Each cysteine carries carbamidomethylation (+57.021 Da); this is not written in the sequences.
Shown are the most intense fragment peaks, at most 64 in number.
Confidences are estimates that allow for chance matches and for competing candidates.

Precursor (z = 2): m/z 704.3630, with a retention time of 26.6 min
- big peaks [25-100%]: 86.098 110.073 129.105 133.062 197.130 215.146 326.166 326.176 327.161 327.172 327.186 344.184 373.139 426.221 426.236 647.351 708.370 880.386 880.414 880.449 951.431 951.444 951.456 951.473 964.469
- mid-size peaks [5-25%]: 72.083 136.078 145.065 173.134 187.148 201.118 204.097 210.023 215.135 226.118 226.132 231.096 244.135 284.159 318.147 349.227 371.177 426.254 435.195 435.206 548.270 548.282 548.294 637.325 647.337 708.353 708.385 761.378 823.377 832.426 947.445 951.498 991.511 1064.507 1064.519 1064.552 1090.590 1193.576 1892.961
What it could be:
1. LTELAGDAEYLGR (confidence 99%)
Elemental formula: C61H98N16O22; Theoretical neutral mass: 1406.7042 Da; Error: +5.2 ppm; Explained intensity: 26%; Bond coverage: 6 of 12; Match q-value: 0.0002; Measured neutral mass: 1406.711 Da; Residues whose order the peaks leave open: L1-T2, G6-D7, E9-R13
Annotation: 86.098: L/I immonium, 136.078: Y immonium, 197.130: b2-H2O, 215.135: b2, 326.176: b3-H2O, 344.184: b3, 637.325: y5, 708.370: y6, 880.414: y8, 951.456: y9, 1064.552: y10, 1193.576: y11

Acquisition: The sample was sourced from Streptomyces globisporus. Sample conditions: material: mycelium; setting: rhizosphere isolate of wild medicinal plants; medium: ISP-4 broth; time: 3 days growth; extract: intracellular proteins, tryptic digest. Digested with trypsin. Spectrometer: TripleTOF 5600.